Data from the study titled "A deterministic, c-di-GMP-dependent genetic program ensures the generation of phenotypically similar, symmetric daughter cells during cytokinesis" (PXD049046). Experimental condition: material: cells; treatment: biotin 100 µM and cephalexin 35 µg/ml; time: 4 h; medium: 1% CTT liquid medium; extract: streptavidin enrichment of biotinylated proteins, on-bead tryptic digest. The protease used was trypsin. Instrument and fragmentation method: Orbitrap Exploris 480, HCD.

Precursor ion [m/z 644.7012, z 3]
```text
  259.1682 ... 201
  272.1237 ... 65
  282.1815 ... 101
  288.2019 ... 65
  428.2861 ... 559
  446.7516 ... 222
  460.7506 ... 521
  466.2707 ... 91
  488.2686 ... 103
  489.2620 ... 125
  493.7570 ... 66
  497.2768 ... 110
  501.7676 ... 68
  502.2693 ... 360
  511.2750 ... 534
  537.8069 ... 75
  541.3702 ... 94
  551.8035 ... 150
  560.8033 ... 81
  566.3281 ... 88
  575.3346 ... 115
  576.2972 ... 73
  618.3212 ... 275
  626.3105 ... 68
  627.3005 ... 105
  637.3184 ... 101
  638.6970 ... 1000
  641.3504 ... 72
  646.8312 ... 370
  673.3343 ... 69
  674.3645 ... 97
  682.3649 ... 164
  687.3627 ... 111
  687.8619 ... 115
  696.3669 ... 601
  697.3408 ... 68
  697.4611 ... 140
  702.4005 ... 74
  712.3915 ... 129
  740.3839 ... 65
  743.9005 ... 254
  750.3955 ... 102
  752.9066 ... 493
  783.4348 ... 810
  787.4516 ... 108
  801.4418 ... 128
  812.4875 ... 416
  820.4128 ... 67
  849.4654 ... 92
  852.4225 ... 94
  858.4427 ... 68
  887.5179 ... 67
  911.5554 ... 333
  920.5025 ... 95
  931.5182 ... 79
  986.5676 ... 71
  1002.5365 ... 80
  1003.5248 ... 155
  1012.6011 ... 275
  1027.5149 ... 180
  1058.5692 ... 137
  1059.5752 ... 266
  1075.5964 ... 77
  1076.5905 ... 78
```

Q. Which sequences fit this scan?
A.
* LREEIAAHTVDGVLPLAK (confidence 0.99)

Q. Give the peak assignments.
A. int(VDG) (272.1237); int(PLA) (282.1815); y4 (428.2861); b8 2+ (460.7506); b9-H2O 2+ (502.2693); b9 2+ (511.2750); y5 (541.3702); b10-H2O 2+ (551.8035); b10 2+ (560.8033); y11-H2O 2+ (566.3281); y11 2+ (575.3346); b11 2+ (618.3212); precursor-H2O 3+ (638.6970); b12 2+ (646.8312); b13-H2O 2+ (687.3627); b13-H2O 2+ isotope (687.8619); b13 2+ (696.3669); y7 (697.4611); b6 (712.3915); b14-H2O 2+ (743.9005); b14 2+ (752.9066); b7 (783.4348); b15 2+ (801.4418); y8 (812.4875); b16-NH3 2+ (849.4654); y9 (911.5554); b8 (920.5025); b9-H2O (1003.5248); y10 (1012.6011)